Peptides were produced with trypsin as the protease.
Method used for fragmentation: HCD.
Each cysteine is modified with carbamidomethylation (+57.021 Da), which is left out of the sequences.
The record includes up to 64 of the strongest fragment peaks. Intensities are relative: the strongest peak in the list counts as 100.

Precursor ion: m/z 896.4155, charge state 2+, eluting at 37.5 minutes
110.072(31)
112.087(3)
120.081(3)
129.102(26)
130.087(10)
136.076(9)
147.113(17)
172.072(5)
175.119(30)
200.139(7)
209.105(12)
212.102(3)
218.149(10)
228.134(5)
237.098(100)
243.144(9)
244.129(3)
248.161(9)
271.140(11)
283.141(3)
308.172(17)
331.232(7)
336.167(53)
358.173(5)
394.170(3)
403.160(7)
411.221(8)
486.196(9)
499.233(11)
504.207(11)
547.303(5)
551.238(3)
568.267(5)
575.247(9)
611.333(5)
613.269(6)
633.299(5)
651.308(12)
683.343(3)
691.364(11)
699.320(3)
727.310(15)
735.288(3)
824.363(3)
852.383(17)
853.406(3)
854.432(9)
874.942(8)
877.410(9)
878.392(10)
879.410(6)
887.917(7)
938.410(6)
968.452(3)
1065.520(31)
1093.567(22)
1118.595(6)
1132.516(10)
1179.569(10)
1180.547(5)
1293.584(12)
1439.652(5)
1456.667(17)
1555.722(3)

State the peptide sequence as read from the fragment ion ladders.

The precursor sits at m/z 896.4155 with charge 2+, so the neutral mass is 1790.816 Da.

The y series goes from the C-terminus, and its starting value is water plus a proton (19.018):
y1 147.113: +128.095 = K
y2 218.149: +71.036 = A
y3 331.232: +113.083 = L/I
y5 547.303: +216.071 = possibly D + T, or E + S
y7 691.364: +144.061 = possibly G + S
y8 854.432: +163.068 = Y
y10 1065.520: +211.088 = possibly N + P
y11 1179.569: +114.049 = N
y13 1456.667: +277.098 = possibly N + Y
y14 1555.722: +99.055 = V
From: last y ion; to: whole peptide (MH+); difference: 236.10 = a gap, not read here

In the b series, reading runs from the N-terminus and begins at a proton (1.007):
b ion 237.098: +236.091 = a gap, not read here
b ion 336.167: +99.069 = V
b ion 499.233: +163.066 = Y
b ion 613.269: +114.036 = N
b ion 727.310: +114.041 = N
b ion 824.363: +97.053 = P
b ion 938.410: +114.047 = N

What the steps support is {236.091}VYNNPNY{144.061}{216.071}LAK; they leave the rest open. L is written for L/I.

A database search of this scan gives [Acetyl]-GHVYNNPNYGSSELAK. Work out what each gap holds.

- [Acetyl]-GH: calculated 236.091, observed 236.091
- GS: calculated 144.053, observed 144.061
- SE: calculated 216.075, observed 216.071
The peptide's calculated mass is 1790.822 Da.

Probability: 99%
Marked peaks:
m/z 237.10: b2
m/z 336.17: b3
m/z 1065.52: y10
m/z 110.07: imm(H)
m/z 129.10: y1-H2O
m/z 1456.67: y13
m/z 147.11: y1
m/z 308.17: a3
m/z 727.31: b6
m/z 209.11: a2
m/z 1293.58: y12
m/z 499.23: b4
m/z 691.36: y7
m/z 130.09: y1-NH3
m/z 218.15: y2
m/z 1179.57: y11
m/z 854.43: y8
m/z 136.08: imm(Y)
m/z 331.23: y3
m/z 887.92: precursor-NH3++
m/z 200.14: y2-H2O
m/z 613.27: b5
m/z 938.41: b8
m/z 547.30: y5
m/z 1439.65: y13-NH3
m/z 699.32: a6
m/z 1555.72: y14
m/z 968.45: y9
m/z 824.36: b7
m/z 551.24: b9++
m/z 212.10: int. NP